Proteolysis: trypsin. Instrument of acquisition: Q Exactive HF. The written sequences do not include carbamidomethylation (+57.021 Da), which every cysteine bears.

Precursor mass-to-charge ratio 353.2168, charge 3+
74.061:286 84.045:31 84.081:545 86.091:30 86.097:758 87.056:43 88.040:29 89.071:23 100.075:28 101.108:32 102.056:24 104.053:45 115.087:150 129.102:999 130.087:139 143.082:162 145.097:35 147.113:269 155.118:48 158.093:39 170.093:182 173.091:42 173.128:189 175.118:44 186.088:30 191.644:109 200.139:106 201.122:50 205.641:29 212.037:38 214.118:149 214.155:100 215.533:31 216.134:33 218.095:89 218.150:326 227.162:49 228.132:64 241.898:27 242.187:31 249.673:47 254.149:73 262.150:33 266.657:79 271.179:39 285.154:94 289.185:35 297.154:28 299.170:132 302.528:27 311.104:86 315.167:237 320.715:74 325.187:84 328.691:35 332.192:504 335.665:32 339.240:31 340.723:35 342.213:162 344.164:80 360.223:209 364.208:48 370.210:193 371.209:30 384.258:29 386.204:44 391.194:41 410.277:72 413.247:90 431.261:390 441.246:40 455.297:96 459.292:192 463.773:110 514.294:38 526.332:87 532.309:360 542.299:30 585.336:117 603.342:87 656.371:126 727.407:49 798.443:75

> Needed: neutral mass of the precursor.
1056.629 Da, which is the difference m/z − 1.00728 multiplied by 3.

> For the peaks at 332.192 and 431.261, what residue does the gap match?
The gap is 99.069, which matches valine (V), residue mass 99.068.

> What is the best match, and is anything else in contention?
{"IKAAAATVNAK": "99%"}

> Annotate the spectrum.
- 74.061: y1^2+
- 84.081: imm. K-17
- 86.097: imm. L/I
- 87.056: imm. N
- 101.108: imm. K
- 115.087: internal AA-28
- 129.102: y1-18
- 130.087: y1-17
- 143.082: internal AA
- 145.097: internal AT-28
- 147.113: y1
- 158.093: internal NA-28
- 173.091: internal AT
- 186.088: internal NA
- 200.139: y2-18
- 201.122: y2-17
- 214.118: internal VN
- 216.134: y4^2+
- 218.150: y2
- 242.187: b2
- 266.657: y5^2+
- 271.179: internal KAA
- 285.154: internal VNA
- 315.167: y3-17
- 328.691: y7-18^2+
- 332.192: y3
- 342.213: internal KAAA
- 364.208: y8-18^2+
- 384.258: b4
- 386.204: internal ATVN
- 413.247: y4-18
- 431.261: y4
- 455.297: b5
- 463.773: y10-18^2+
- 514.294: y5-18
- 526.332: b6
- 532.309: y5
- 585.336: y6-18
- 603.342: y6
- 656.371: y7-18
- 727.407: y8-18
- 798.443: y9-18

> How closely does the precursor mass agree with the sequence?
The calculated m/z is 353.2170, so the error is -0.5 ppm.

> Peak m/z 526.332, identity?
The ion at m/z 526.332 is b6, corresponding to the first 6 residues (IKAAAA), charge 1+.

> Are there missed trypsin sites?
Yes, 1: after K2.

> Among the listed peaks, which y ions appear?
y1, y2, y3, y4, y5 and y6.